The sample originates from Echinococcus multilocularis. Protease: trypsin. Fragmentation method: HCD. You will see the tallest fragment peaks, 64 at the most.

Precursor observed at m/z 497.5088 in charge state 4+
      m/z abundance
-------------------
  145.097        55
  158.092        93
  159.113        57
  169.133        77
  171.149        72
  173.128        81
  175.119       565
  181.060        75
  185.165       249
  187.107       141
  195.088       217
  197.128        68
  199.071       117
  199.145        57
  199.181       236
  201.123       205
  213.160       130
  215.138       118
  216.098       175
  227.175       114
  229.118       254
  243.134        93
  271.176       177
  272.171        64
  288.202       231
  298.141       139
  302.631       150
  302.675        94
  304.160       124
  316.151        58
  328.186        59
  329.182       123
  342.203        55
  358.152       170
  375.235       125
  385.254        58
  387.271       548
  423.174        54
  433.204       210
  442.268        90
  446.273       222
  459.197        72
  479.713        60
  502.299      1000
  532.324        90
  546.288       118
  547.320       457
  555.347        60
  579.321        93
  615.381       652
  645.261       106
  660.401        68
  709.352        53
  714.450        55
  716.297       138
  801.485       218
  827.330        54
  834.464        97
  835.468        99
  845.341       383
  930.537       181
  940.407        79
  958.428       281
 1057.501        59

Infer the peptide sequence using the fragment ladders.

The precursor ion (m/z 497.5088, charge 4+) has a neutral mass of 1986.006 Da.

The y-ion series, read from the C-terminus, with a start of 19.018 (water plus a proton):
y1 175.119: +156.101 = R
y2 288.202: +113.083 = L/I
y3 387.271: +99.069 = V
y4 502.299: +115.028 = D
y5 615.381: +113.082 = L/I
y6 714.450: +99.069 = V
y7 801.485: +87.035 = S
y8 930.537: +129.052 = E
MH+ exceeds the last y ion by 1056.48, corresponding to unidentified residues

b series, read from the N-terminus, starting from a proton (1.007):
b2 195.088: +194.081 = a gap that could be G + H
b3 358.152: +163.064 = Y
b4 459.197: +101.045 = T
b ion 645.261: +186.064 = a gap that could be W, or A + D, or E + G
b ion 716.297: +71.036 = A
b ion 845.341: +129.044 = E
b ion 958.428: +113.087 = L/I
b ion 1057.501: +99.073 = V

That gives [194.081]YT[186.064]AELVESVLDVLR; these steps do not settle the rest. Leu and Ile weigh the same, so both are written L.

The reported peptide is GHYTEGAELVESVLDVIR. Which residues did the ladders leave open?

194.081 = GH (calculated 194.080)
186.064 = EG (calculated 186.064)
Its calculated mass is 1986.006 Da, and the precursor gives 1986.006.

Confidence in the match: 99%
Explained peaks:
y1-NH3 158.09
internal SV-CO 159.11
y1 175.12
internal LV-CO 185.17
internal SV 187.11
b2 195.09
internal VE-CO 201.12
internal LV 213.16
internal EL-CO 215.14
internal VE 229.12
internal EL 243.13
y2-NH3 271.18
y2 288.20
internal VES-H2O 298.14
internal VES 316.15
internal VLD 328.19
internal ELV 342.20
b3 358.15
y3 387.27
b8^2 423.17
b4 459.20
b9^2 479.71
y4 502.30
y5 615.38
b6 645.26
y6 714.45
b7 716.30
y7 801.49
b8-H2O 827.33
b8 845.34
y8 930.54
b9-H2O 940.41
b9 958.43
b10 1057.50
Another precursor seems to contribute: LISQIVSSITASLR/3 at m/z 496.63, with b2 227.18, y3 375.24, b4 442.27, y4 446.27, y5 547.32, b5 555.35, y6 660.40, y8 834.46